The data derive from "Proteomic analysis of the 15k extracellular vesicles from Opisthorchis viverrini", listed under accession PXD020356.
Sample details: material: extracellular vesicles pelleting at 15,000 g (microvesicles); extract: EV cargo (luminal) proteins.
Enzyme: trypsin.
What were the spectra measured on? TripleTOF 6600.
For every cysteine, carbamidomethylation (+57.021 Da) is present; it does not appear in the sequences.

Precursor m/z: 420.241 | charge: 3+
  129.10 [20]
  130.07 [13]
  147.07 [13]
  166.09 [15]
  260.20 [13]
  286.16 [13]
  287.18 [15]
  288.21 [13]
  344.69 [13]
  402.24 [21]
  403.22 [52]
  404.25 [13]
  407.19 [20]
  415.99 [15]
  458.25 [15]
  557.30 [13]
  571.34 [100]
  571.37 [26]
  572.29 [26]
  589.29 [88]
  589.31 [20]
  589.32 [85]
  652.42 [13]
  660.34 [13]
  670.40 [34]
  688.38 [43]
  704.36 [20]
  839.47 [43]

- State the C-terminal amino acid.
  Arginine [R].

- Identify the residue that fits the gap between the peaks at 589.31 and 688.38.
  Between the peaks lies a gap of 99.07, matching valine (V), for which the residue mass is 99.07.

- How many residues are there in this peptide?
  Its length is 10 residues.

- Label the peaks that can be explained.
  {"286.16": "y4-H2O 2+", "288.21": "y2", "344.69": "y5 2+", "403.22": "y3", "458.25": "b4", "571.34": "b5", "572.29": "y4-NH3", "589.31": "y4", "688.38": "y5", "839.47": "b7-NH3"}

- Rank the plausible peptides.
  DKTLIVWDLR
Posterior probability: 98%

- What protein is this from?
  Small ribosomal subunit protein RACK1 (X801_08266, A0A1S8WND0), residues 37 to 46 (other genes whose proteins hold it: 1).

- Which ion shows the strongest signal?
  m/z 571.34 corresponds to b5, i.e. the first 5 residues (DKTLI), charge 1+.

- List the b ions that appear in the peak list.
  b4 and b5.